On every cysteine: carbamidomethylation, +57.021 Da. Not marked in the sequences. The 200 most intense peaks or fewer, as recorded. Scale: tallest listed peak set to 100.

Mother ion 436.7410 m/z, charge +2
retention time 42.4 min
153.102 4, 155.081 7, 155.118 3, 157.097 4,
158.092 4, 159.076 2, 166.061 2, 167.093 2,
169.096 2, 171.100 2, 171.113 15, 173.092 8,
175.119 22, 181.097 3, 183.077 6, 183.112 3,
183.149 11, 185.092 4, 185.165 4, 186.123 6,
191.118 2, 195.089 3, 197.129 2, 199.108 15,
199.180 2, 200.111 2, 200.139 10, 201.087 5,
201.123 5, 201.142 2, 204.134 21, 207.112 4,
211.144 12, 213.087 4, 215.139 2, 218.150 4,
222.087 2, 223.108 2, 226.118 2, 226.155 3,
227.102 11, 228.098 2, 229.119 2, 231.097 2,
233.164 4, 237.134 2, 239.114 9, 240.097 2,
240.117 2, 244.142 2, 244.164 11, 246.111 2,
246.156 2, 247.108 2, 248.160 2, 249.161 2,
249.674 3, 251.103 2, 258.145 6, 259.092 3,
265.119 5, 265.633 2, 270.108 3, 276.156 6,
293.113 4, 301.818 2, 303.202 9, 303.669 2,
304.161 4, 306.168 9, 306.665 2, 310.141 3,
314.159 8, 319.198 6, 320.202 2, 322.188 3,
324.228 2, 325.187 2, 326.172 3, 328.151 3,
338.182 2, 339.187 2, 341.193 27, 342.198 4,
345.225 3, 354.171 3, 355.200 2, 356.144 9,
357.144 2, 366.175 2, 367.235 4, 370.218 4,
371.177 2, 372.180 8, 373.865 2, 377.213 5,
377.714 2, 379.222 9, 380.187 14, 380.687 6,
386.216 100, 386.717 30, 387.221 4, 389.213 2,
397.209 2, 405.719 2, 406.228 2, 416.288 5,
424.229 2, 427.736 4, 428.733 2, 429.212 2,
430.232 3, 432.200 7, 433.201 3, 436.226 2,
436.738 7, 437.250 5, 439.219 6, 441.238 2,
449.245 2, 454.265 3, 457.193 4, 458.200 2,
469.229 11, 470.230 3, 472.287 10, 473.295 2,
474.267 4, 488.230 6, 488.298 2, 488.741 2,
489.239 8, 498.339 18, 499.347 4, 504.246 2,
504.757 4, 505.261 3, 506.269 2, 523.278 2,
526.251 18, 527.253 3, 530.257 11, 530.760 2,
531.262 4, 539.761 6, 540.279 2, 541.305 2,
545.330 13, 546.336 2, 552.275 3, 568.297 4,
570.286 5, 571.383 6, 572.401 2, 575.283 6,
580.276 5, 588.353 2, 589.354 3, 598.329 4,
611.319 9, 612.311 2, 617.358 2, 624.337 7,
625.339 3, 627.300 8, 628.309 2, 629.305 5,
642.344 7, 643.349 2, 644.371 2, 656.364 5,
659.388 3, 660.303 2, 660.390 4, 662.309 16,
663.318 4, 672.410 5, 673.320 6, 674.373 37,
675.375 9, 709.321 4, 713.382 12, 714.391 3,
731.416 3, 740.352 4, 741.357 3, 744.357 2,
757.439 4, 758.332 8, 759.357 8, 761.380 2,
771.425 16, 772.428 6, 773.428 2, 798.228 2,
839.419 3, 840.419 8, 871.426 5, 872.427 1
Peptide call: TPEELVGK
Confidence in the match: very high
Modified residues: none
Formula: C38H65N9O14
Explained intensity: 33%
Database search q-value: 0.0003
Source protein: Methionine--tRNA ligase (metG', O66738)
Residues: 57-64
Taxon: Aquifex aeolicus
Neutral mass: 871.467 Da
Cleavage: one end was not made by the enzyme
Peak assignments: 386.216 = y7++, 674.373 = y6, 386.717 = y7++ M+1, 204.134 = y2, 771.425 = y7, 171.113 = a2, 199.108 = b2, 545.330 = y5, 469.229 = internal-PEEL, 675.375 = y6 M+1, 303.202 = y3, 356.144 = internal-PEE, 372.180 = internal-EEL, 436.738 = p++, 772.428 = y7 M+1, 186.123 = y2-H2O, 416.288 = y4, 656.364 = y6-H2O, 377.213 = y7-H2O++, 387.221 = y7++ M+2, 427.736 = p-H2O++, 457.193 = b4, 568.297 = internal-PEELV, 470.230 = internal-PEEL M+1, 328.151 = b3, 310.141 = b3-H2O, 181.097 = b2-H2O, 377.714 = y7-H2O++ M+1, 773.428 = y7 M+2, 546.336 = y5 M+1, 357.144 = internal-PEE M+1, 200.111 = b2 M+1, 458.200 = b4 M+1

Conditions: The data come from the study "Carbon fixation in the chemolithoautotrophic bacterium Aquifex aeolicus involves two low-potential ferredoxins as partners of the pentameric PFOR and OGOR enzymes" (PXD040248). The sample was prepared from Aquifex aeolicus. Experimental condition: strain: VF5; material: cells; medium: SME mineral medium with thiosulfate under H2/CO2; time: late exponential phase; extract: total protein extract (5% SDS), S-Trap digestion. Enzymatic digestion was performed using trypsin. MS/MS on Q Exactive, fragmentation by HCD.